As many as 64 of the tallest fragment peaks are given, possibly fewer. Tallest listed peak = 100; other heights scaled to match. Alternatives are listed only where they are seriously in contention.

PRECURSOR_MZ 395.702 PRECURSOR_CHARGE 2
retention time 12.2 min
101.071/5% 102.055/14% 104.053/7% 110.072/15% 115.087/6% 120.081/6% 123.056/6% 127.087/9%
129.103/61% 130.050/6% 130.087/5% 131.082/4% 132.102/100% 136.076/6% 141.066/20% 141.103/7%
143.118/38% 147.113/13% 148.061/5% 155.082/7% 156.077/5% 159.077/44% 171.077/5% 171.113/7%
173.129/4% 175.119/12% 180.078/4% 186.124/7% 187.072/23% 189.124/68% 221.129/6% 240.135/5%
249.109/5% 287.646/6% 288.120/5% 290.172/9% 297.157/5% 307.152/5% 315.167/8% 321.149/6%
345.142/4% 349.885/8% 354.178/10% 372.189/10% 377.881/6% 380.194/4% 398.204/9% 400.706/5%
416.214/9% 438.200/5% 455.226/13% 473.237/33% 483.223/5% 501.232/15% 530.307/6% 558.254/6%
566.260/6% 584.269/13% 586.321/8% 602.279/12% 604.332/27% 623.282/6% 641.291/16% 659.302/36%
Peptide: GEKGETGL
Posterior probability: 99%
Explained intensity: 58%
Cleavages seen: 6 of 7
Cleavage: one end was not made by the enzyme
Residues whose order the peaks leave open: G1-E2
Peak annotations: 102.055 Imm-E, 132.102 y_1, 159.077 a_2, 171.113 y_2-H2O, 186.124 internal-KG, 187.072 b_2, 189.124 y_2, 288.120 internal-GET, 290.172 y_3, 297.157 b_3-H2O, 315.167 b_3, 321.149 b_7-H2O 2+, 345.142 internal-GETG, 354.178 b_4-H2O, 372.189 b_4, 416.214 internal-KGET, 473.237 a_5, 483.223 b_5-H2O, 501.232 b_5, 584.269 b_6-H2O, 586.321 y_6-H2O, 602.279 b_6, 604.332 y_6, 641.291 b_7-H2O, 659.302 b_7

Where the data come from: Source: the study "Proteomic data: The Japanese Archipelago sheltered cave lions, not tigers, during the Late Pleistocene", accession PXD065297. Peptides were produced with trypsin as the protease. The measurements used Orbitrap Exploris 480 as the mass spectrometer and HCD for fragmentation.